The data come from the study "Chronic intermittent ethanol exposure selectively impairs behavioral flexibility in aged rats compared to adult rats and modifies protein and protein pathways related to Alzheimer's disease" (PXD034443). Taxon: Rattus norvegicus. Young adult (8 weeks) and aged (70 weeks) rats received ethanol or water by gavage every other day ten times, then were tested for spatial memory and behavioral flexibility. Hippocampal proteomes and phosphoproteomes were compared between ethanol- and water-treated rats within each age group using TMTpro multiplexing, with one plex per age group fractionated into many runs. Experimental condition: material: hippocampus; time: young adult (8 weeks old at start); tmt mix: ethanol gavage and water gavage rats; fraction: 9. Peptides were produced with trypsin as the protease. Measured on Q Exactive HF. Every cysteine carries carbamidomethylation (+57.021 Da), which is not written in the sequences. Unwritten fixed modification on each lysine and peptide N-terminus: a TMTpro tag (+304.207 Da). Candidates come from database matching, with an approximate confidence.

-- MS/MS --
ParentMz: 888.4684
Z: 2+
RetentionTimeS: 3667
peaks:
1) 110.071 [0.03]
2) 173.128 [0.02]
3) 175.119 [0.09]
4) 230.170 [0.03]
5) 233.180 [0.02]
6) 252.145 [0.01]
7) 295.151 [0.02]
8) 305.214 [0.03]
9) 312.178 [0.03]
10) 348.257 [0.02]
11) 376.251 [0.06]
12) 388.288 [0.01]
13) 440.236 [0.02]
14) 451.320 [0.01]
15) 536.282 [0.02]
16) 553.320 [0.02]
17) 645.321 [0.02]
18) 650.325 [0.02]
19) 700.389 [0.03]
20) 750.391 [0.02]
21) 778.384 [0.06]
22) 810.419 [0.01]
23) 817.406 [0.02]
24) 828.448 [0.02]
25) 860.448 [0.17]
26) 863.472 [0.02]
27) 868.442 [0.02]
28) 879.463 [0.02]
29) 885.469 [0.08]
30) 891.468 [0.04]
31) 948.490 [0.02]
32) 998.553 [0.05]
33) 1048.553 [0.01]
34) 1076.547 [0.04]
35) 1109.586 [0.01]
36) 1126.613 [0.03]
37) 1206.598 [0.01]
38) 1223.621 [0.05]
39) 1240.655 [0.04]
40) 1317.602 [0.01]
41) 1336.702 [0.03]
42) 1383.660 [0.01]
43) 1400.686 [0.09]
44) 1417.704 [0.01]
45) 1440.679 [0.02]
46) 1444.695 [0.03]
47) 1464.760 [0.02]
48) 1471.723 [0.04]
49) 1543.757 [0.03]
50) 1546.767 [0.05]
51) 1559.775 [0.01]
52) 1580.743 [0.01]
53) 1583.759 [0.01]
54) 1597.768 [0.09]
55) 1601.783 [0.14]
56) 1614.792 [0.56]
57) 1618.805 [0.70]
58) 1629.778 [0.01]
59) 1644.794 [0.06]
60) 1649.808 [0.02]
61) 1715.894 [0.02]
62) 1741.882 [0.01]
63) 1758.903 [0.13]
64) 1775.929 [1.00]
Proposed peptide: ACNQLGQFLQHR
How sure: almost certain
Theoretical neutral mass: 1774.9222 Da | Bonds covered: 11 of 11 | Measured neutral mass: 1774.922 Da | Stretches of unproven order: none
Labelled peaks:
- y1, 175.119
- y2, 312.178
- y3, 440.236
- y4, 553.320
- y5, 700.389
- y6, 828.448
- y7, 885.469
- y8, 998.553
- y9, 1126.613
- y10, 1240.655
- y11, 1400.686
- b1, 376.251
- b2, 536.282
- b3, 650.325
- b4, 778.384
- b5, 891.468
- b6, 948.490
- b7, 1076.547
- b8, 1223.621
- b9, 1336.702
- b10, 1464.760
- y2-NH3, 295.151
- y7-NH3, 868.442
- y9-NH3, 1109.586
- y11-NH3, 1383.660
- b8-NH3, 1206.598
- a1, 348.257
- a4, 750.391
- a5, 863.472
- a7, 1048.553
- parent-H2O++, 879.463
- parent, 1775.929
- immonium H, 110.071
- cleaved tag, 305.214